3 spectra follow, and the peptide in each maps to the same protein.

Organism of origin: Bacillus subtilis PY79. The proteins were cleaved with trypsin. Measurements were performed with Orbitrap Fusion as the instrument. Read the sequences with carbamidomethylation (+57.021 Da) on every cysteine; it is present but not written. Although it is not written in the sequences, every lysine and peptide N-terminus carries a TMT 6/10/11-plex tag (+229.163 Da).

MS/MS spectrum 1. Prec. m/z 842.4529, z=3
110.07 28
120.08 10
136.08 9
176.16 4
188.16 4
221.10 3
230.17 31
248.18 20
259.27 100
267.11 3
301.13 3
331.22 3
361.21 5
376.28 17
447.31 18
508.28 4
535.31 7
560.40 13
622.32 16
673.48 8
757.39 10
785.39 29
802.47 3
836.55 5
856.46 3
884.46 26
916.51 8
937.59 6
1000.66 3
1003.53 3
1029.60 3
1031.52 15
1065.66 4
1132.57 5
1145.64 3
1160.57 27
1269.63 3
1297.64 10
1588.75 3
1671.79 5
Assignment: MFNYVFEHYQTYLIAK, 90%
Peaks accounted for: immonium H 110.07; immonium F 120.08; immonium Y 136.08; intact tag 230.17; int EH 267.11; int HY 301.13; b(1) 361.21; y(1) 376.28; y(2) 447.31; b(2) 508.28; y(3) 560.40; b(3) 622.32; y(4) 673.48; a(4) 757.39; b(4) 785.39; y(5) 836.55; a(5) 856.46; b(5) 884.46; y(6) 937.59; a(6) 1003.53; b(6) 1031.52; y(7) 1065.66; a(7) 1132.57; b(7) 1160.57; b(10) 1588.75; b(11)-H2O 1671.79

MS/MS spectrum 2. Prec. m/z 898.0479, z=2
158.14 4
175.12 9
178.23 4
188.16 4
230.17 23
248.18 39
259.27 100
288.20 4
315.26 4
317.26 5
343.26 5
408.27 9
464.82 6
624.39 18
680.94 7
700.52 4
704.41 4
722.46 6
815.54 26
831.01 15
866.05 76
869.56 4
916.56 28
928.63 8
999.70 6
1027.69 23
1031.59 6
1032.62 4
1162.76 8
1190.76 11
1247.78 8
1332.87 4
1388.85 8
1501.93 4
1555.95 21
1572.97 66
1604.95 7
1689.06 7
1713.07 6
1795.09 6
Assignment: LKDLVYGLM[Oxidation]LR, 99%
Peaks accounted for: y(1) 175.12; intact tag 230.17; y(2) 288.20; a(1) 315.26; b(1) 343.26; b(7)^2 624.39; b(8)^2 680.94; b(2) 700.52; y(6)-CH4SO 704.41; b(3) 815.54; p-CH4SO^2 866.05; y(8)-CH4SO 916.56; b(4) 928.63; a(5) 999.70; b(5) 1027.69; y(9)-CH4SO 1031.59; a(6) 1162.76; b(6) 1190.76; b(7) 1247.78; y(10)-CH4SO 1388.85; p 1795.09

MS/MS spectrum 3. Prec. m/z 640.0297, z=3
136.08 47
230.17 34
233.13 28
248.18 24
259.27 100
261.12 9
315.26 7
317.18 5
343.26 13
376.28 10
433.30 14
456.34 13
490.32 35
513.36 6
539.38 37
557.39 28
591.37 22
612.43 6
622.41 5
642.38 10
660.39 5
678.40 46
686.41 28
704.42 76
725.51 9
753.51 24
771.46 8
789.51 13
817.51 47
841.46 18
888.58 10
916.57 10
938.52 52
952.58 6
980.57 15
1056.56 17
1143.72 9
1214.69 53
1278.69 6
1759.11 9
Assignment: LLTM[Oxidation]LYPYSTGGK, 99%
Peaks accounted for: immonium Y 136.08; intact tag 230.17; int YP-CO 233.13; int YP 261.12; a(1) 315.26; b(1) 343.26; y(1) 376.28; y(2) 433.30; b(2) 456.34; y(3) 490.32; b(3)-H2O 539.38; b(3) 557.39; y(4) 591.37; y(5)-H2O 660.39; y(5) 678.40; b(4)-H2O 686.41; b(4) 704.42; b(5)-CH4SO 753.51; a(5) 789.51; b(5) 817.51; y(6) 841.46; b(6)-CH4SO 916.57; y(7) 938.52; a(6) 952.58; b(6) 980.57

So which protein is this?
D-alanyl-D-alanine carboxypeptidase DacB (dacB, P35150).

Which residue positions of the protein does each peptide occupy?
LKDLVYGLMLR (104-114), LLTMLYPYSTGGK (208-220), MFNYVFEHYQTYLIAK (259-274).

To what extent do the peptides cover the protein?
The peptides include 40 of the 382 residues of the protein (10%).